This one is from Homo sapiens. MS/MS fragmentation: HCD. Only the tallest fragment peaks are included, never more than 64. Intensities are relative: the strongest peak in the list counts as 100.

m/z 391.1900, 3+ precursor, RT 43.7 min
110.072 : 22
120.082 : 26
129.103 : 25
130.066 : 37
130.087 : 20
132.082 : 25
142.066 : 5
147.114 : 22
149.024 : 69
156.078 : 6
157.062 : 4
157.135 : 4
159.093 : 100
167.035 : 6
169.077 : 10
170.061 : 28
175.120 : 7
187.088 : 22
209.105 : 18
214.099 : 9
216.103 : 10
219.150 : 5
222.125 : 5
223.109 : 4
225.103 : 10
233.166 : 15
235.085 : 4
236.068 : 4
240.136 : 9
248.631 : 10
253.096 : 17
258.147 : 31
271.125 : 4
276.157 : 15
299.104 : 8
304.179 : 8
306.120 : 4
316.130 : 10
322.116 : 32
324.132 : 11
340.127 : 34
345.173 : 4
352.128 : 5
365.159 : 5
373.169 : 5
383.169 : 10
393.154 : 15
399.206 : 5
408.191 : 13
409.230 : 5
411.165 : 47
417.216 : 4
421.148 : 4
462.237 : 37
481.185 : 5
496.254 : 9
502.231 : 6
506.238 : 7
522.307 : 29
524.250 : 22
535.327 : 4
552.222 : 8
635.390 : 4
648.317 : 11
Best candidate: SDHALWWEK (confidence 99%)
Mods: none
Precursor mass error: +2.0 ppm
Order not shown by the fragments: S1-H3
Interpreted peaks:
* 110.072 = imm. H
* 129.103 = y1-H2O
* 130.087 = y1-NH3
* 147.114 = y1
* 159.093 = imm. W
* 209.105 = HA internal
* 223.109 = y3-NH3^2
* 253.096 = DH internal
* 258.147 = y2-H2O
* 276.157 = y2
* 316.130 = WE internal
* 322.116 = b3-H2O
* 324.132 = DHA internal
* 340.127 = b3
* 345.173 = WW-CO internal
* 373.169 = WW internal
* 383.169 = a4
* 393.154 = b4-H2O
* 411.165 = b4
* 462.237 = y3
* 496.254 = a5
* 506.238 = b5-H2O
* 524.250 = b5
* 648.317 = y4